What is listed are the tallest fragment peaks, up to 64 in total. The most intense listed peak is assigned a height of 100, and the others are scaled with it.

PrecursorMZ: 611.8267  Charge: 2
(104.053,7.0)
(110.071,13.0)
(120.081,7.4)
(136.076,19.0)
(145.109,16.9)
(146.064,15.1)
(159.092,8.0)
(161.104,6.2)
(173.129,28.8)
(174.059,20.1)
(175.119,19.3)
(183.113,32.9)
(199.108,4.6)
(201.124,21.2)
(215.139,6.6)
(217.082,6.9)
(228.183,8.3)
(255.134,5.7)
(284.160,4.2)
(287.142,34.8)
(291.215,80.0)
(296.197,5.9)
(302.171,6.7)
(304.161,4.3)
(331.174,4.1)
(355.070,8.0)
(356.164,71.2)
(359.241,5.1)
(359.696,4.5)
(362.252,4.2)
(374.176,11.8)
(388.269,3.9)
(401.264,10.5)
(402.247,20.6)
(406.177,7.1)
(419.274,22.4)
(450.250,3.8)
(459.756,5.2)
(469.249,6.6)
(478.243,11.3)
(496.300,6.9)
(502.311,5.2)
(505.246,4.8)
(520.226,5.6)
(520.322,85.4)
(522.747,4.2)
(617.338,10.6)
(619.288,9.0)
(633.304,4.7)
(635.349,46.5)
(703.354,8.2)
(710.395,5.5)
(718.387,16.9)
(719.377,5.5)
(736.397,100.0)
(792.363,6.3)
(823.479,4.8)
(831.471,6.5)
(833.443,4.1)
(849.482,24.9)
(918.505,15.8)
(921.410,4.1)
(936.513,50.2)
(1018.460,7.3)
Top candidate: [Acetyl]-MISLTDTQK[iTRAQ4plex]
Assignment confidence: high
Mods: acetylation on the N-terminus and an iTRAQ 4-plex tag on K9
Calculated monoisotopic mass: 1221.6397 Da
Source protein: Vesicle transport protein GOT1B (Golt1b, Q9CR60)
Protein positions: 1-9
Residues whose order the peaks leave open: none
Matched peaks: y5 736.397 | y3 520.322 | y1 291.215 | b3-18 356.164 | y7 936.513 | y4 635.349 | b2 287.142 | internal-IS-18 183.113 | internal-IS-28 173.129 | y6 849.482 | y2 419.274 | internal-IS 201.124 | y2-17 402.247 | b1 174.059 | intact tag 145.109 | y5-18 718.387 | y7-18 918.505 | a1 146.064 | b3 374.176 | y4-18 617.338 | y2-18 401.264 | M immonium 104.053 | internal-TD 217.082 | internal-SLT 302.171 | internal-LT 215.139 | b4-18 469.249 | y6-18 831.471 | y5-17 719.377 | y7-18^2 459.756 | y3-18 502.311 | y5-18^2 359.696 | internal-SLT-18 284.160

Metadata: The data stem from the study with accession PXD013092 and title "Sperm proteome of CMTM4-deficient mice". The sample is from Mus musculus. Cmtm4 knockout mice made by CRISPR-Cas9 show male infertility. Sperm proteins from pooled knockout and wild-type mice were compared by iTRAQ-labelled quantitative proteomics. Sample details: material: sperm; itraq mix: Cmtm4 knockout and wild type. The proteins underwent trypsin digestion. Measurements were performed with Q Exactive as the instrument.